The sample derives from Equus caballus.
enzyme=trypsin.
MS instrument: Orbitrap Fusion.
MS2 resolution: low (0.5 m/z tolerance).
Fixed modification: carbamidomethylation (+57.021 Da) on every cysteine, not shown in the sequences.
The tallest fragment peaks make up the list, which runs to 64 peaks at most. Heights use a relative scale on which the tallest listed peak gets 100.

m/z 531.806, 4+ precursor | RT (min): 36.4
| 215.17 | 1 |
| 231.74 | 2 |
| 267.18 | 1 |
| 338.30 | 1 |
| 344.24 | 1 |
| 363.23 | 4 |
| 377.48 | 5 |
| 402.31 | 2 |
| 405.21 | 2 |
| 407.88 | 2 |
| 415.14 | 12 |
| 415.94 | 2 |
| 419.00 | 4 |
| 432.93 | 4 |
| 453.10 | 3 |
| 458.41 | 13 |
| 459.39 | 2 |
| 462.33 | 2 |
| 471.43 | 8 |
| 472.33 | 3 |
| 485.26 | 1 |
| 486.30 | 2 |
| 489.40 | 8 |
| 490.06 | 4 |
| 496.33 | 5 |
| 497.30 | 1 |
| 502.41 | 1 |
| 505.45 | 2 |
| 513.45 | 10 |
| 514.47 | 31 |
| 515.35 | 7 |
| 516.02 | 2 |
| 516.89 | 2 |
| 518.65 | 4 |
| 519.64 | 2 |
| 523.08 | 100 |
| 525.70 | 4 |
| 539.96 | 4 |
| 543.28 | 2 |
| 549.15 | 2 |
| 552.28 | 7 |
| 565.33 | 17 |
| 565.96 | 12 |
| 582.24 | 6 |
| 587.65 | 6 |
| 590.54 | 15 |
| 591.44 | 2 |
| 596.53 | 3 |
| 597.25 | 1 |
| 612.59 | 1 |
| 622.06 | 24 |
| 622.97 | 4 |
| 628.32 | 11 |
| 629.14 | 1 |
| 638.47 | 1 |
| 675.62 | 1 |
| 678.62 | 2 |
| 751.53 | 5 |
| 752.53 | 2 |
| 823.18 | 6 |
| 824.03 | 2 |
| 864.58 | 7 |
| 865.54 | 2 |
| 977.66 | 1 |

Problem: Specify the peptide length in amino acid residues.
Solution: Number of residues: 20.

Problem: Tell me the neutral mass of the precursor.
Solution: Result 2123.195 Da; calc: (m/z − 1.00728) × 4.

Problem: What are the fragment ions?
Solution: 363.23 = y3+, 415.14 = y12+++, 458.41 = y9++, 471.43 = b4+, 472.33 = b4+ M+1, 514.47 = y10++, 565.33 = y11++, 590.54 = y17+++, 622.06 = y12++, 628.32 = y18+++ or a6+, 678.62 = y13++, 751.53 = b7-H2O+, 752.53 = b7-H2O+ M+1, 864.58 = b8-H2O+

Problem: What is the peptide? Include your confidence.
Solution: ELIDGKLILTLTHGSAVSTR (0.99)

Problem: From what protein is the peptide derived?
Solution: Heart-type fatty acid-binding protein (FABP3, Q9XSI5), residues 100 to 119.

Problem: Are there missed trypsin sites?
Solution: 1, on the C-terminal side of K6.